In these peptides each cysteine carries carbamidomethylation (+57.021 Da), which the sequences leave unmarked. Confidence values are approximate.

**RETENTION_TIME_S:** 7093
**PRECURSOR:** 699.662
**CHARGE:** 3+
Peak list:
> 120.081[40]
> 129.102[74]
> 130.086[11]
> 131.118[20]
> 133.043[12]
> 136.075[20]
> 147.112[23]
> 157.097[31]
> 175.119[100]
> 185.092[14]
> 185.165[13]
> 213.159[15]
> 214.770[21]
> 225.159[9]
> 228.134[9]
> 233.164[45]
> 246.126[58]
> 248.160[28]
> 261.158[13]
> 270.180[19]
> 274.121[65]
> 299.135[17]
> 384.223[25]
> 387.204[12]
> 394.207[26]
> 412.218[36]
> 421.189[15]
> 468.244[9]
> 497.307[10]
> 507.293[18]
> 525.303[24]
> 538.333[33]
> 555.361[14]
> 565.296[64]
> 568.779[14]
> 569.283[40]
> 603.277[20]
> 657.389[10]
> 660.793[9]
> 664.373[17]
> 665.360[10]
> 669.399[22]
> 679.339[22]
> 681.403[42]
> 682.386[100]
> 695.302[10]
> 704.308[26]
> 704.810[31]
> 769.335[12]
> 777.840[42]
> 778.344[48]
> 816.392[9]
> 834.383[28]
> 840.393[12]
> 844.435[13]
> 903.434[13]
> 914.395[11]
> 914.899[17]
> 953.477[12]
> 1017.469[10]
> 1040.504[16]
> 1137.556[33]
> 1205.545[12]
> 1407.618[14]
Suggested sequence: GVLCLFSDSTNSHNPGYTK
Reliability: 0.99
Could also be: none
PTMs: only the fixed ones | Calculated mass: 2095.9633 Da | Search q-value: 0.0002 | Order taken from the database: G1-V2, S9-T10, G16-Y17
Fragment matches: 120.081 is imm. F | 129.102 is a2 | 130.086 is y1-NH3 | 133.043 is imm. C(cam) | 136.075 is imm. Y | 147.112 is y1 | 157.097 is b2 | 248.160 is y2 | 270.180 is b3 | 387.204 is internal-LCL | 421.189 is internal-CLF | 468.244 is y4 | 565.296 is y5 | 603.277 is y11^2 | 660.793 is y12^2 | 679.339 is y6 | 695.302 is y13-H2O^2 | 704.308 is y13^2 | 704.810 is y13^2 isotope | 769.335 is y14-NH3^2 | 777.840 is y14^2 | 778.344 is y14^2 isotope | 816.392 is y7 | 834.383 is y15^2 | 903.434 is y8 | 914.395 is y16^2 | 914.899 is y16^2 isotope | 1017.469 is y9 | 1205.545 is y11 | 1407.618 is y13

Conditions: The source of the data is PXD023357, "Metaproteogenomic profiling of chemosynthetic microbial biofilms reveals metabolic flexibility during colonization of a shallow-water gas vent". Sample details: organism: microbial mat metagenome (Epsilon- and Gammaproteobacteria); material: filamentous microbial biofilm; setting: shallow-water marine gas vent, about 3 m depth; extract: total protein, Laemmli buffer and urea, in-gel trypsin digest; method: label-free nanoLC-MS/MS, C18, Q Exactive HF, data-dependent acquisition. The sample was digested using trypsin.